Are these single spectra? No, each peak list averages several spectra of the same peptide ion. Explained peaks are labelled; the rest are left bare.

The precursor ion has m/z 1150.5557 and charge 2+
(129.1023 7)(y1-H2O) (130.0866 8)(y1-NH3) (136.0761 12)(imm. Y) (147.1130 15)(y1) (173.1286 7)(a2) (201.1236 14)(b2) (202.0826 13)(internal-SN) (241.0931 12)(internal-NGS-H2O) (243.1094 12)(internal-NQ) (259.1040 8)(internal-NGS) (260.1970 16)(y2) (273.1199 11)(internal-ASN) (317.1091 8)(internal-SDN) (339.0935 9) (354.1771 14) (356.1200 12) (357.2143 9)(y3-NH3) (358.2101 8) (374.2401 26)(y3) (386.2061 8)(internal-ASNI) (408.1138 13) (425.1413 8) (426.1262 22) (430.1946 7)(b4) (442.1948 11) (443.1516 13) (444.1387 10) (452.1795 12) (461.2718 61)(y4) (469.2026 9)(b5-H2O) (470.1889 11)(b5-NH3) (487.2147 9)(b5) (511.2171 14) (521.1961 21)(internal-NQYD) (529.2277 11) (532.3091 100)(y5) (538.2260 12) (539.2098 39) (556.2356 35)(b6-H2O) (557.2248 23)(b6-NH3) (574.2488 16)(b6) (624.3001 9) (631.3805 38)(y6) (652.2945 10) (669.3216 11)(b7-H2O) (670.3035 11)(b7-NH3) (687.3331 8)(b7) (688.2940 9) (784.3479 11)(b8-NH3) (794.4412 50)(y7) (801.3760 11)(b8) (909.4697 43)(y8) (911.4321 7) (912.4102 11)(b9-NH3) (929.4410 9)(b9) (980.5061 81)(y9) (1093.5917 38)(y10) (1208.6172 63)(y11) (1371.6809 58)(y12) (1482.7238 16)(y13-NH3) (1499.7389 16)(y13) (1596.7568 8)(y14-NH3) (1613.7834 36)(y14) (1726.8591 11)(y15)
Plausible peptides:
  ISDNGSLNQYDIADYVASNIK: secure, 99%
Modifications: none
Molecular formula: C99H154N26O37
Calculated monoisotopic mass: 2299.0968 Da
Intensity explained: 81%
Taxon: Escherichia coli

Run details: The biological material was derived from Escherichia coli. Fragmentation by HCD.